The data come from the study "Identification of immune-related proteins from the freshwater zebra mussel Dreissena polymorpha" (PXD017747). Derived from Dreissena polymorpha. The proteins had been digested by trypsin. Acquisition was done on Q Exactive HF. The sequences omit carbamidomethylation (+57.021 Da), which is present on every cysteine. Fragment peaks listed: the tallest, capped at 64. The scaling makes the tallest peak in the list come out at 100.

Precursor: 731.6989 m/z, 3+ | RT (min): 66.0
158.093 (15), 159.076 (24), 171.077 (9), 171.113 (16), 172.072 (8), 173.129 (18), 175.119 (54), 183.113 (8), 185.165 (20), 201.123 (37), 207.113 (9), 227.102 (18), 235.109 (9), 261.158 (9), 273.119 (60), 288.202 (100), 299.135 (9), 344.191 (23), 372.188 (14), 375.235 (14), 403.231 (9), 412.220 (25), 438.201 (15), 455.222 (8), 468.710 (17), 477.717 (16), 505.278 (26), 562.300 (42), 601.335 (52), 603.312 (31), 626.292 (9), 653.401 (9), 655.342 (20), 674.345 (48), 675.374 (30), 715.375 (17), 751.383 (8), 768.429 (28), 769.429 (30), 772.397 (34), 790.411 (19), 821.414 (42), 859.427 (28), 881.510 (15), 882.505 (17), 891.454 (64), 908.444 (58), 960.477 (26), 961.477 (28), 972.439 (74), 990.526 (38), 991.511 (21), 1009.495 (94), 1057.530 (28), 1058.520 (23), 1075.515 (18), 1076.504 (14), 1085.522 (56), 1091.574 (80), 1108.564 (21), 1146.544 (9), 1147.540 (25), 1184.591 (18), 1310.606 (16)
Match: NREPESTTGLVTSFAAEDLR
Estimated confidence: 99%
Next best: none close
Mass error: +1.8 ppm; Backbone bonds with an ion: 11 of 19; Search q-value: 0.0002; Taxon: Dreissena polymorpha; Neutral mass: 2192.075 Da; Order not fixed by the main ion series: N1-E5, S6-G9, A16-E17
Identified fragments: y1 at 175.12; y2 at 288.20; y3 at 403.23; y5 at 603.31; y6 at 674.35; y7 at 821.41; y8 at 908.44; y9 at 1009.50; y10 at 1108.56; b5 at 626.29; b9 at 972.44; b10 at 1085.52; b11 at 1184.59; y1-NH3 at 158.09; b9-H2O++ at 477.72; a10 at 1057.53
Probable second peptide in the scan: TGNVTVTDLGPFGGK/2 at m/z 731.88, with b2 at 159.08; y3 at 261.16; b3 at 273.12; b4 at 372.19; y5 at 505.28; y6 at 562.30; y8 at 790.41; y9 at 891.45; y10 at 990.53; y11 at 1091.57